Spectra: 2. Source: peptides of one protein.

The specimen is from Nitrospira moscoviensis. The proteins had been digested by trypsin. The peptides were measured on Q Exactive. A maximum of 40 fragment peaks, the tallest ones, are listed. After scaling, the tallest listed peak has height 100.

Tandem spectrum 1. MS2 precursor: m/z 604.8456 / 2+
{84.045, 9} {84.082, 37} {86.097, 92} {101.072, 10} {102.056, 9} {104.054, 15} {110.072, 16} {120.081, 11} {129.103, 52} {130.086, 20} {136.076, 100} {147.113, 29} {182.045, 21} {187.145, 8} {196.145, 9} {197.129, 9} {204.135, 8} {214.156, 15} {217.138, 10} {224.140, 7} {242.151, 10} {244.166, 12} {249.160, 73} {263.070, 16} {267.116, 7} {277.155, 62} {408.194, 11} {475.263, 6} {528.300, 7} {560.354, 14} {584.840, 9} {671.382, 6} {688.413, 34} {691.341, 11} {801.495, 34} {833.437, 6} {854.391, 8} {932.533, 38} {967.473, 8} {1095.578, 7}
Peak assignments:
  147.113 y1
  204.135 y2
  560.354 y5
  688.413 y6
  801.495 y7
  932.533 y8
  277.155 b2
  408.194 b3
  129.103 y1-H2O
  130.086 y1-NH3
  671.382 y6-NH3
  249.160 a2
  214.156 internal-LQ-CO
  242.151 internal-LQ
  84.045 Imm-Q-NH3
  84.082 Imm-K-NH3
  86.097 Imm-L/I
  101.072 Imm-Q
  104.054 Imm-M
  136.076 Imm-Y
Suggested sequence: LYMLQTRVGK
Chance of being right: 99%
Could also be: none close

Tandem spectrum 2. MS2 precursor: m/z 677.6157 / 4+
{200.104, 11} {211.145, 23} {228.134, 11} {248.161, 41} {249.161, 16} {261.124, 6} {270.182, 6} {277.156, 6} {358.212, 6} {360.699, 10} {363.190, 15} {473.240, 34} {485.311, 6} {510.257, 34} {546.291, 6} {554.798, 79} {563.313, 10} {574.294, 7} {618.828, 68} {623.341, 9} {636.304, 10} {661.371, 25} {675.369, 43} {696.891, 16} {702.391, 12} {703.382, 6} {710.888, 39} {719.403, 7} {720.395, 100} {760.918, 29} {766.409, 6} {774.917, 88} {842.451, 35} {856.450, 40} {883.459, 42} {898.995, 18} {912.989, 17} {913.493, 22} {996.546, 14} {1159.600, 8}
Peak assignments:
  248.161 y2
  363.190 y3
  510.257 y4
  623.341 y5
  720.395 y6
  360.699 y6^2
  883.459 y7
  996.546 y8
  1159.600 y9
  554.798 b10^2
  618.828 b11^2
  675.369 b12^2
  710.888 b13^2
  774.917 b14^2
  856.450 b15^2
  912.989 b16^2
  766.409 b14-NH3^2
  200.104 internal-AQ
  211.145 internal-PI
  228.134 internal-VQ
  249.161 internal-YL-CO
  261.124 internal-YP
  277.156 internal-YL
  358.212 internal-PIF
  473.240 internal-PIFD
  913.493 b16^2 iso1
Suggested sequence: REAVQRVGPDQLAQYLYPIFDTK
Chance of being right: 99%
Could also be: none close

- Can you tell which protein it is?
  Pyruvate, phosphate dikinase (ppdK, A0A0K2GF53).

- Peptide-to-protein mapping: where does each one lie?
  LYMLQTRVGK (335-344), REAVQRVGPDQLAQYLYPIFDTK (366-388).

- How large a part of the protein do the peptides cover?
  covered=33; length=935 residues; coverage=4%